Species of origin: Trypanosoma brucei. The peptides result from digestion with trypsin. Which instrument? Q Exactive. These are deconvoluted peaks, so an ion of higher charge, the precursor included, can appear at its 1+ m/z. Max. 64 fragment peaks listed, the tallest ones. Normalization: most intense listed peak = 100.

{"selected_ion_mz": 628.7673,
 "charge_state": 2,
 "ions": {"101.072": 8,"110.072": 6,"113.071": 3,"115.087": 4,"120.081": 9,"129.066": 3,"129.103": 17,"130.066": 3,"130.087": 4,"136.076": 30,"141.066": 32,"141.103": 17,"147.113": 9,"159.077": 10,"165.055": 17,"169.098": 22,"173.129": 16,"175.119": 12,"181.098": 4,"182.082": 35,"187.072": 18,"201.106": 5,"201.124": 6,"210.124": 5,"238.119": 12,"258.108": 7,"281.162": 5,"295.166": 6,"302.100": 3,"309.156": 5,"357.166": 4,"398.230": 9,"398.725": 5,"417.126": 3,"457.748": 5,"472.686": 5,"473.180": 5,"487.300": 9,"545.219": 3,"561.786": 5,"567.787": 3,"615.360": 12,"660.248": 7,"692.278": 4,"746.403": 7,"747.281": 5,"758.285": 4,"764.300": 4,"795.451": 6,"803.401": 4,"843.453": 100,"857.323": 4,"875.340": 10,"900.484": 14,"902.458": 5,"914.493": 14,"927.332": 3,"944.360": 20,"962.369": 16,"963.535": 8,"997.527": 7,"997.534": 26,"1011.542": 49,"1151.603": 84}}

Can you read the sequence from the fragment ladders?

The neutral mass of the precursor (m/z 628.7673, 2+) is 1255.520 Da.

Starting from a proton (1.007), the b series reads from the N-terminus:
b ion 187.072: +186.065 = a gap that fits W, or A + D, or E + G (order open)
b ion 302.100: +115.028 = D
b ion 417.126: +115.026 = D
b ion 545.219: +128.093 = K
b ion 660.248: +115.029 = D
b ion 747.281: +87.033 = S
b ion 875.340: +128.059 = Q
b ion 962.369: +87.029 = S
Remaining mass between the last b ion and MH+ - H2O: 276.15 = a gap that fits L/I + Y (order open)

That gives (186.065 Da)DDKDSQS(276.15 Da); these steps do not settle the rest.

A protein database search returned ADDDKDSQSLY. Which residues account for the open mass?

AD accounts for the 186.065 gap (calc. 186.064).
LY accounts for the 276.15 gap (calc. 276.147).
The peptide's calculated mass is 1255.520 Da.

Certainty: firm
Marked peaks:
y(1)	182.082
Imm-Y	136.076
b(9)-H2O	944.360
b(2)	187.072
b(9)	962.369
a(2)	159.077
b(8)	875.340
Imm-Q	101.072
b(6)	660.248
y(2)	295.166
b(9)-H2O^2	472.686
b(7)	747.281
b(9)-NH3^2	473.180
b(8)-H2O	857.323
b(4)	417.126
b(5)	545.219
b(3)	302.100